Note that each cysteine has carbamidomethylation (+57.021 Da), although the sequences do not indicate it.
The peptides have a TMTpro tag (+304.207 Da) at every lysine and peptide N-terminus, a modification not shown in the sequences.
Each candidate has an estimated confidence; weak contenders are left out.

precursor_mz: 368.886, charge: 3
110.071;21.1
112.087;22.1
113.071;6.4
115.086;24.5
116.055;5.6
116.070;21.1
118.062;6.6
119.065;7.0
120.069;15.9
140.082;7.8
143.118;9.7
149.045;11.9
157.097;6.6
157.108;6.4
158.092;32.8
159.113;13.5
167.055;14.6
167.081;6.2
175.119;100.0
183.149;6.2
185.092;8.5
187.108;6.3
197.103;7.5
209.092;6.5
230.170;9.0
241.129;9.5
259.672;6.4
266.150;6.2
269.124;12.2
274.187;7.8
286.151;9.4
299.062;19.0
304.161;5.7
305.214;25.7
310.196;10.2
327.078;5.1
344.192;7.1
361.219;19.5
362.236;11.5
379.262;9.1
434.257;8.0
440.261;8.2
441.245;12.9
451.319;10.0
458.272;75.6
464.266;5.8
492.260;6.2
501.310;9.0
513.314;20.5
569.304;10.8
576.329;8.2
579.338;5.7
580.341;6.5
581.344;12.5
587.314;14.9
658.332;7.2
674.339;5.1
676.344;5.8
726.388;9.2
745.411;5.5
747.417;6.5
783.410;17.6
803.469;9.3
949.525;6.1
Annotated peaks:
175.12: y1 +R
274.19: y2 +V
361.22: y3 +S
458.27: y4 +P
587.31: y5 +E
362.24: b1 +G
259.67: b2++ +R
157.11: y1-H2O
158.09: y1-NH3
344.19: y3-NH3
440.26: y4-H2O
441.25: y4-NH3
569.30: y5-H2O
726.39: y6-NH3
501.31: b2-NH3
112.09: imm. R-NH3
305.21: tag ion
Top hit: GREPSVR (very strong, 99%)
Modified residues: only the fixed ones
Matched intensity: 46%
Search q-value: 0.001
Measured neutral mass: 1103.636 Da
Residues whose order the peaks leave open: none

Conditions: The specimen is from Mus musculus. The sample: material: chondrocytes; extract: total protein (unenriched); fraction: 04. The protease here was trypsin. Instrument for these spectra: Orbitrap Fusion Lumos.